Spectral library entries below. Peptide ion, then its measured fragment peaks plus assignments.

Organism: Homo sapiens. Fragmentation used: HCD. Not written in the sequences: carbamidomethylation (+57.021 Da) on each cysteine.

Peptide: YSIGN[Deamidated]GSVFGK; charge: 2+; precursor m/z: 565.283
136.076;100.00[imm Y] 766.374;71.09[y8] 351.203;42.16[y3] 223.108;42.04[a2] 841.459;24.78 251.103;24.71[b2] 594.325;17.16[y6] 173.128;16.77 709.352;16.74[y7] 879.459;15.38[y9]
204.134;14.38[y2] 966.490;12.87[y10] 178.086;11.50 131.082;11.13 120.081;8.61[imm F] 233.092;7.92[b2-H2O] 260.124;6.98 450.271;6.85[y4] 129.102;6.70[y1-H2O] 147.113;5.83[y1]
388.183;5.81 235.144;5.67 970.501;5.63 398.167;5.54 187.108;5.30[y2-NH3] 584.319;5.29 748.363;5.21[y8-H2O] 537.303;4.70[y5] 535.252;4.66 1045.482;4.58
286.140;4.57[int. IGN[Deamidated]] 175.119;4.45 598.307;4.28 171.113;4.17[int. IG] 745.375;3.99 215.103;3.95 341.146;3.89 299.098;3.58 416.177;3.52 346.177;3.37[b3-H2O]
Probability correct: 99%